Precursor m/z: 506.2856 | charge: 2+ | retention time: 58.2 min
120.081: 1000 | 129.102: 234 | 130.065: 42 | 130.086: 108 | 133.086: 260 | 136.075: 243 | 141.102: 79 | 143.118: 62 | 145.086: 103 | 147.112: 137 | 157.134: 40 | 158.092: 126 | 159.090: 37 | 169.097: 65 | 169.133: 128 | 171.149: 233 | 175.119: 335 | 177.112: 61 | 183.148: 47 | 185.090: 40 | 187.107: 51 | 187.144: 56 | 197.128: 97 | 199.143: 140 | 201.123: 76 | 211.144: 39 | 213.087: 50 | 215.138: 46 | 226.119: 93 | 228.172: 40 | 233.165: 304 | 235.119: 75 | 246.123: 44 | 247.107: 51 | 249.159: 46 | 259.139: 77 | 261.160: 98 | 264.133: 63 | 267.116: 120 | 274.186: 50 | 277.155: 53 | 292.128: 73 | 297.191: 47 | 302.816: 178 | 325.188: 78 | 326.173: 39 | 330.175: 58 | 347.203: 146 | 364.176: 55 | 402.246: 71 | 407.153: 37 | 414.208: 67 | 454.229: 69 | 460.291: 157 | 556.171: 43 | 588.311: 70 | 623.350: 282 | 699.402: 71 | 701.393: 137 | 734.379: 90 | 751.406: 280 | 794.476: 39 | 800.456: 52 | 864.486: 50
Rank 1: FLQYIATR
Confidence: 0.99
PTMs: none
Molecular formula: C48H74N12O12
Calculated monoisotopic mass: 1010.5549 Da
Bond coverage: 6 of 7
Protein match: Exported protein (PMI2849, B4EZ89)
Species: Proteus mirabilis
Precursor neutral mass: 1010.557 Da
Order not fixed by the main ion series: A6-T7
Interpreted peaks: 120.081 is F immonium; 136.075 is Y immonium; 158.092 is y1-NH3; 175.119 is y1; 233.165 is a2; 249.159 is int(YI-CO); 259.139 is y2-NH3; 261.160 is b2; 264.133 is int(QY-CO); 277.155 is int(YI); 292.128 is int(QY); 330.175 is y3-NH3; 347.203 is y3; 460.291 is y4; 623.350 is y5; 734.379 is y6-NH3; 751.406 is y6; 864.486 is y7

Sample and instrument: Species listed for the study: Candida albicans and Proteus mirabilis HI4320. Experimental condition: strain: HI4320; medium: KBM cell culture medium; treatment: none (unconditioned medium); time: 5 h. Protease used: trypsin. Data were collected on Q Exactive HF.